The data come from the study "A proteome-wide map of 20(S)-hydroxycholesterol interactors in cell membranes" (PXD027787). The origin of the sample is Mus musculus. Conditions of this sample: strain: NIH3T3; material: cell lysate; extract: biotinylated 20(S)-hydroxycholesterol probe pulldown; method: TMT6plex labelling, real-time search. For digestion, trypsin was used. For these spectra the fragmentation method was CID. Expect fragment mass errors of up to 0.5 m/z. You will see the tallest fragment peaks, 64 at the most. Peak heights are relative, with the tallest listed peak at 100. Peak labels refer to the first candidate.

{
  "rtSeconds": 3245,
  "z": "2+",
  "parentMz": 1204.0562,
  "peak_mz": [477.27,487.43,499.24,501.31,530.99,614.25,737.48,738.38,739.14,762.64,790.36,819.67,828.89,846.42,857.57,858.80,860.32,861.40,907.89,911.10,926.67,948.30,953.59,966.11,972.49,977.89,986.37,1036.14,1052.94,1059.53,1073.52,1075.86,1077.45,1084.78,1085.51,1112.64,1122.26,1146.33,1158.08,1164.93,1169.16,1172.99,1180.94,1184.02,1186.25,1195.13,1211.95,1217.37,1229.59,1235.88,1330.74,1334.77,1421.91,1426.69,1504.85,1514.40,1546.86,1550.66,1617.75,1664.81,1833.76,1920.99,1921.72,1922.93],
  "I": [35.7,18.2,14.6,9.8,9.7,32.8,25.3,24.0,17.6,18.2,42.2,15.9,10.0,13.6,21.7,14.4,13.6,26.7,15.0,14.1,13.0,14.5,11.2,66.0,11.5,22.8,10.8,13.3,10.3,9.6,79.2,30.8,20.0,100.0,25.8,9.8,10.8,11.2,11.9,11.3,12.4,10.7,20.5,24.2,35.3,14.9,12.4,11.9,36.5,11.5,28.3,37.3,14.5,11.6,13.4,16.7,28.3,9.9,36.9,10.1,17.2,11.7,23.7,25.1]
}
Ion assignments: y(5) (614.25); y(7) +NE (857.57); y(8) +E (986.37); y(9) +S (1073.52); y(11) +GV (1229.59); y(12) +T (1330.74); y(14) +SE (1546.86); y(15) +A (1617.75); y(17) +SE (1833.76); y(18) +S (1920.99); b(2) +[TMT6plex]-EQ (487.43); b(5) +SSE (790.36); b(6) +A (861.40); b(7) +S (948.30); b(8) +E (1077.45); b(11) +TGV (1334.77); b(13) +SE (1550.66); b(14) +N (1664.81); b(8)-H2O (1059.53); prec-H2O 2+ (1195.13)
Match: [TMT6plex]-EQSSEASETGVSENEENPVR
Confidence in the match: 0.99
Modifications: a TMT 6/10/11-plex tag on the N-terminus
Elemental formula: C93[13C]4H156N27[15N]O43
Precursor mass error: -0.3 ppm
Bonds covered: 12 of 19
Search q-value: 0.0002
Organism: Mus musculus
Residues whose order the peaks leave open: E1-Q2, S4-E5, G10-V11, E16-R20